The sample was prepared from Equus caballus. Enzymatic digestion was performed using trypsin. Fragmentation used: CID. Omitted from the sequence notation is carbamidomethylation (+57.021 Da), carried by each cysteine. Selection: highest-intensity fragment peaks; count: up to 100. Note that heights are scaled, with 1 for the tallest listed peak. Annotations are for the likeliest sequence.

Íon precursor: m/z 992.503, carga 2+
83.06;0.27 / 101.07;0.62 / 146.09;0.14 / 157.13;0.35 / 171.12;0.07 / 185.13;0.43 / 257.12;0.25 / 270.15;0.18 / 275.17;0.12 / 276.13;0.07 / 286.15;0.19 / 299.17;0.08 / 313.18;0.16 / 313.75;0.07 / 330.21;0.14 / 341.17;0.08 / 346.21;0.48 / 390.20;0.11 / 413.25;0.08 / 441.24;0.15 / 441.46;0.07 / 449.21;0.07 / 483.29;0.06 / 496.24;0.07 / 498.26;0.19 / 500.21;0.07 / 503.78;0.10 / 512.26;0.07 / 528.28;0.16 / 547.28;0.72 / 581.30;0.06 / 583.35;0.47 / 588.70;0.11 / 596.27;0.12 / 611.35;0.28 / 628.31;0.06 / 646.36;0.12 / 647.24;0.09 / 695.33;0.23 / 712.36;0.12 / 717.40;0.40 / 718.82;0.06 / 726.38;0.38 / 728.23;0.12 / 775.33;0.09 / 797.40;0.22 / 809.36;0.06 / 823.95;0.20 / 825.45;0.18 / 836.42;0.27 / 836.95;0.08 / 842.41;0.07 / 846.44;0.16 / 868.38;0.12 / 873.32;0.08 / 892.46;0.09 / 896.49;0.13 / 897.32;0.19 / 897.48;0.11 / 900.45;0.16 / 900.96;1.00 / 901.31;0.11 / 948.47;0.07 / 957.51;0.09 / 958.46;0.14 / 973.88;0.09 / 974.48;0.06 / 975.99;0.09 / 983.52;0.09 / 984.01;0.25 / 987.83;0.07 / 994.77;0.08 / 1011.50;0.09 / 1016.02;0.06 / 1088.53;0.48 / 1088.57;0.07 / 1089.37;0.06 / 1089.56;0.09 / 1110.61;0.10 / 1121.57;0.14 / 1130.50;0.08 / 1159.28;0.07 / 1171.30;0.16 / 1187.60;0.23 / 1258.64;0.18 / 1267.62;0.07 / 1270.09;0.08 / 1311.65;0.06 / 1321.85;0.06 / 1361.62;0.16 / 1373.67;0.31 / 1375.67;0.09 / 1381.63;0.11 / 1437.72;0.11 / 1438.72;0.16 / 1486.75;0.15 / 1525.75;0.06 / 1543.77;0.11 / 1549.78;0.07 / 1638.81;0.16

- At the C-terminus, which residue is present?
  Lysine [K].

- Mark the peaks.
  101.07 imm Q
157.13 a2
185.13 b2
257.12 QQ internal
275.17 y2
299.17 QGI internal
313.18 b3
346.21 y3
413.25 a4
441.24 b4
498.26 b5
547.28 y5
583.35 a6
611.35 b6
646.36 y6
717.40 y7
726.38 b7
797.40 b8
836.42 y16++
846.44 y8
896.49 b9
900.45 y17++
948.47 y18-NH3++
974.48 y9
983.52 p-H2O++
984.01 p-NH3++
1088.53 y10
1121.57 b11-NH3
1187.60 y11
1258.64 y12
1267.62 b12
1373.67 y13
1437.72 b14
1438.72 b14 isotope
1486.75 y14
1525.75 y15-H2O
1543.77 y15
1638.81 b16

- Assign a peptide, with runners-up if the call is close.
  1) AIQQGIDAVNQEAVSNAQK	99%